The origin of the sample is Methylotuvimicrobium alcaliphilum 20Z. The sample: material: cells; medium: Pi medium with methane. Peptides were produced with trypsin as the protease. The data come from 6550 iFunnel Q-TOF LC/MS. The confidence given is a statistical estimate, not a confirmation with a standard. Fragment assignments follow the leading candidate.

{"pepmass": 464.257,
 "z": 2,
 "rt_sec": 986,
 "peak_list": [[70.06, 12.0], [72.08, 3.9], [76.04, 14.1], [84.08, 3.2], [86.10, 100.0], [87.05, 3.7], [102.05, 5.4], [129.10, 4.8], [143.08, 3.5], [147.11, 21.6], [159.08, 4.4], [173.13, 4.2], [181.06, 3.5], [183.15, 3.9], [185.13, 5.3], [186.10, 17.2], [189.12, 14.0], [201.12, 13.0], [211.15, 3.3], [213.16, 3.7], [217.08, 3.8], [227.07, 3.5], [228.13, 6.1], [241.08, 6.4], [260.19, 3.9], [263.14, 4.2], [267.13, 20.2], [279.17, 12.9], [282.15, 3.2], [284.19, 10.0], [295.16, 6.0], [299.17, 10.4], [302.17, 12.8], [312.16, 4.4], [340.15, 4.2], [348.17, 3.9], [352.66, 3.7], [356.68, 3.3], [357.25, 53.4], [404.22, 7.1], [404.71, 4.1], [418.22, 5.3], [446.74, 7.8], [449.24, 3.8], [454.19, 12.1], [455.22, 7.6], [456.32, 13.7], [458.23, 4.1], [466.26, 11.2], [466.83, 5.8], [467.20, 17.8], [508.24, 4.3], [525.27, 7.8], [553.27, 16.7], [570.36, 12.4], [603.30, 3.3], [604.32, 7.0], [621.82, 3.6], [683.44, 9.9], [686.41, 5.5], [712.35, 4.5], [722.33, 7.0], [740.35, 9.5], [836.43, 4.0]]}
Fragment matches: 147.11 = y1; 260.19 = y2; 357.25 = y3; 456.32 = y4; 570.36 = y5; 683.44 = y6; 129.10 = y1-18; 227.07 = b2-18; 340.15 = b3-18; 454.19 = b4-18; 102.05 = a1; 217.08 = a2; 183.15 = internal PI-28; 211.15 = internal PI; 228.13 = internal LN; 70.06 = Imm-P; 72.08 = Imm-V; 84.08 = Imm-K-17; 86.10 = Imm-L/I; 87.05 = Imm-N
Possible identities:
- EDLNVPIK: secure
Molecular formula: C41H70N10O14 | Theoretical neutral mass: 926.5073 Da | Protein: Phosphoglycerate kinase (pgk, G4SVX2) | Protein's organism: Methylotuvimicrobium alcaliphilum | Precursor neutral mass: 926.499 Da | Order not fixed by the main ion series: E1-D2